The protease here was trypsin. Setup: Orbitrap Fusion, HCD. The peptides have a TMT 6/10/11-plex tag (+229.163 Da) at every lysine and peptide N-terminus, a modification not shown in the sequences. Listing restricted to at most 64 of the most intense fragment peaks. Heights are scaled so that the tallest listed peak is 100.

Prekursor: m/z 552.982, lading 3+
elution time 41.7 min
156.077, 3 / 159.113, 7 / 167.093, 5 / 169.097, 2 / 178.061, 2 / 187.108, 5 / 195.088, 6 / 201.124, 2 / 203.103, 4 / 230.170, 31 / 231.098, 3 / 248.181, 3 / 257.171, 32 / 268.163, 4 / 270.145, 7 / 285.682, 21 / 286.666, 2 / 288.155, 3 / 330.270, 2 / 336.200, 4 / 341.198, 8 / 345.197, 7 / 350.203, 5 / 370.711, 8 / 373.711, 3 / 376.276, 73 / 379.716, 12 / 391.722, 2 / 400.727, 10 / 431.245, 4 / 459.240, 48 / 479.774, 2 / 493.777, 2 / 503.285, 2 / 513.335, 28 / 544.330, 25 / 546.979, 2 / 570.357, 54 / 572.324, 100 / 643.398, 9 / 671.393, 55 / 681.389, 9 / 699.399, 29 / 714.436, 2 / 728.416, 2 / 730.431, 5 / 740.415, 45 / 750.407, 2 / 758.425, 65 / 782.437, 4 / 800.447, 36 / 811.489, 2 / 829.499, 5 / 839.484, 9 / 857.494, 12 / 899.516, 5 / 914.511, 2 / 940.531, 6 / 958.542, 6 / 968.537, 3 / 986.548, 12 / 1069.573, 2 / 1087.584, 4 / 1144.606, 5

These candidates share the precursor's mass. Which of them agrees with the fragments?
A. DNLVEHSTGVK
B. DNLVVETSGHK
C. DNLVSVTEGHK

C = DNLVSVTEGHK.

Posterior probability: 99%
Annotation: 159.113 -> int VS-CO, 167.093 -> int GH-CO, 169.097 -> int VS-H2O, 187.108 -> int VS, 195.088 -> int GH, 201.124 -> int VT, 203.103 -> int TE-CO, 230.170 -> tag ion, 231.098 -> int TE, 257.171 -> y2++, 270.145 -> int SVT-H2O, 285.682 -> y3++, 288.155 -> int SVT, 341.198 -> y4-H2O++, 345.197 -> b1, 350.203 -> y4++, 376.276 -> y1, 391.722 -> y5-H2O++, 400.727 -> y5++, 431.245 -> a2, 459.240 -> b2, 493.777 -> y7++, 513.335 -> y2, 544.330 -> a3, 546.979 -> prec-H2O+++, 570.357 -> y3, 572.324 -> b3, 643.398 -> a4, 671.393 -> b4, 681.389 -> y4-H2O, 699.399 -> y4, 730.431 -> a5, 740.415 -> b5-H2O, 758.425 -> b5, 782.437 -> y5-H2O, 800.447 -> y5, 829.499 -> a6, 839.484 -> b6-H2O, 857.494 -> b6, 899.516 -> y6, 940.531 -> b7-H2O, 958.542 -> b7, 968.537 -> y7-H2O, 986.548 -> y7, 1069.573 -> b8-H2O, 1087.584 -> b8, 1144.606 -> b9